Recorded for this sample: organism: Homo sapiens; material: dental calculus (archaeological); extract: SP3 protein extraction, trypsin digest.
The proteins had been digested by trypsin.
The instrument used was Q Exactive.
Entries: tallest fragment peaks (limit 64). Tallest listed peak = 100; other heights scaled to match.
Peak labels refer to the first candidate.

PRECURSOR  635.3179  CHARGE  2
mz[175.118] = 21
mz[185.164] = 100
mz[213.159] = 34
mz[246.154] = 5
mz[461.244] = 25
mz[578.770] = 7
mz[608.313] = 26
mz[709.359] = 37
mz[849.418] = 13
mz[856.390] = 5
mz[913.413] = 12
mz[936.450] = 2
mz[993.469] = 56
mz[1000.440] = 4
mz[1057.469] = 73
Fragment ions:
175.118 → y1
185.164 → a2
213.159 → b2
246.154 → y2
461.244 → y4
578.770 → y11(2+)
608.313 → y5
709.359 → y6
849.418 → y8-64
856.390 → y7
913.413 → y8
936.450 → y9-64
993.469 → y10-64
1000.440 → y9
1057.469 → y10
Candidate: LVGSGM[+15.9949]TFSQAR
ID confidence: almost certain
Modifications: oxidation on M6; Formula: C53H88N16O18S; Theoretical neutral mass: 1268.6183 Da; Precursor mass error: +2.3 ppm; Explained intensity: 100%; Bonds covered: 10 of 11; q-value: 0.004; Precursor neutral mass: 1268.621 Da